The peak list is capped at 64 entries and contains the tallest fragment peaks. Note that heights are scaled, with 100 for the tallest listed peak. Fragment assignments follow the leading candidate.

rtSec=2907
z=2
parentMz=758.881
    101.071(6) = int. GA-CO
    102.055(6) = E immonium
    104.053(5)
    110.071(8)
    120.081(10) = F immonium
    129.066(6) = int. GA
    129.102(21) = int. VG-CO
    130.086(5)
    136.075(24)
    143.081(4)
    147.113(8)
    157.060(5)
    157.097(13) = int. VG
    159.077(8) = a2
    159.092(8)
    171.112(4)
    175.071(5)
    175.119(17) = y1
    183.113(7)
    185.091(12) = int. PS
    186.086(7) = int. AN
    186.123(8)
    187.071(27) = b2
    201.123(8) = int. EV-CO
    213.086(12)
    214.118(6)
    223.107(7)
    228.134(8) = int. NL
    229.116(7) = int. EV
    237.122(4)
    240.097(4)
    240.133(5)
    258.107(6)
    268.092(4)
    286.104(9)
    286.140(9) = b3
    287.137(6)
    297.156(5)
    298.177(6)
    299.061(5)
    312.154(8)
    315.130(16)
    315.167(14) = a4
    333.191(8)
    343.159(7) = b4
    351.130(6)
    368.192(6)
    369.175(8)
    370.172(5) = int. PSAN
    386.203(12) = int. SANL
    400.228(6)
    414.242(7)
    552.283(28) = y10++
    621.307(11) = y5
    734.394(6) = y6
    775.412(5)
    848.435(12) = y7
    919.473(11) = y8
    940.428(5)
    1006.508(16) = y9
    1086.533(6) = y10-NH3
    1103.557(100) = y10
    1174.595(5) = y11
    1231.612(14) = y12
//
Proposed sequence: GEVGAPSANLNNAFR
Certainty: firm, 99%
PTMs: none | Molecular formula: C64H101N21O22 | Bond coverage: 10 of 14 | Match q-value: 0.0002 | Protein: FACT complex subunit spt16 (dre4, Q8IRG6) | Location: 615-629 | Taxon: Drosophila melanogaster | Peptide ends: one end was not made by the enzyme | Residues the ladder does not order: G1-E2, N11-F14

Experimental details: In terms of species, the sample is from Drosophila melanogaster. The protease used was trypsin. Fragmentation: HCD; instrument: Q Exactive.